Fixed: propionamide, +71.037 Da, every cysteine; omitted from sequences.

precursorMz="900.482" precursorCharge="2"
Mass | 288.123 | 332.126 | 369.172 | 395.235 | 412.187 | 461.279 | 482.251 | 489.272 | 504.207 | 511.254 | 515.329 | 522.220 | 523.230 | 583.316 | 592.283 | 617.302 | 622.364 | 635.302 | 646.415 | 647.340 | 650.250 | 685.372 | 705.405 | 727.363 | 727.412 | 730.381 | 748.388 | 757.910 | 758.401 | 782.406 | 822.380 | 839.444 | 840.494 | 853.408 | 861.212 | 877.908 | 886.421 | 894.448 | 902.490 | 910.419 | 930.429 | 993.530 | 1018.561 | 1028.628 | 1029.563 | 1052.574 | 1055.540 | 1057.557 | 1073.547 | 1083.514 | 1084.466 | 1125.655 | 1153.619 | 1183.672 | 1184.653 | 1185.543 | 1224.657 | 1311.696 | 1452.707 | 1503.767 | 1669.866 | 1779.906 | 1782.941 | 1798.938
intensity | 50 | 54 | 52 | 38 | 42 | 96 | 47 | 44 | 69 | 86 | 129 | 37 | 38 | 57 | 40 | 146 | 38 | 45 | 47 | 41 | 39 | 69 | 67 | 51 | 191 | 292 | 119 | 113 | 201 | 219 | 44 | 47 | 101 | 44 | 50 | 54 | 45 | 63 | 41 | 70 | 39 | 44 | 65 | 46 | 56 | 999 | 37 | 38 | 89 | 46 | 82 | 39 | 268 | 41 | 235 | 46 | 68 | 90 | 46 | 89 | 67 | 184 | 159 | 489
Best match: ILDFSATPDLPDQVLR
Assignment confidence: highly likely
Formula: C81H130N20O26
Monoisotopic mass: 1798.9465 Da
Matched intensity: 41%
Bond coverage: 7 of 15
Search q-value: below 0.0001
Protein match: Rap guanine nucleotide exchange factor 2 (RAPGEF2, Q9Y4G8)
Protein's organism: Homo sapiens
Measured neutral mass: 1798.949 Da
Residues whose order the peaks leave open: I1-F4, P8-D9, P11-D12, Q13-R16
Interpreted peaks: 515.329 (y4), 727.412 (y6 +PD), 840.494 (y7 +L), 1052.574 (y9 +PD), 1153.619 (y10 +T), 1224.657 (y11 +A), 1311.696 (y12 +S), 489.272 (b4), 647.340 (b6 +SA), 748.388 (b7 +T), 1073.547 (b10 +PDL), 1669.866 (y15-NH3), 730.381 (b7-H2O), 1055.540 (b10-H2O), 461.279 (a4)

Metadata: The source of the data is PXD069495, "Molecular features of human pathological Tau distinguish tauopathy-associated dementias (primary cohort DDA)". The specimen is from Homo sapiens. Conditions of this sample: material: cerebral cortex; clinical group: Alzheimer disease; extract: sarkosyl-insoluble fraction. The proteins were cleaved with trypsin. Data acquired on timsTOF Pro.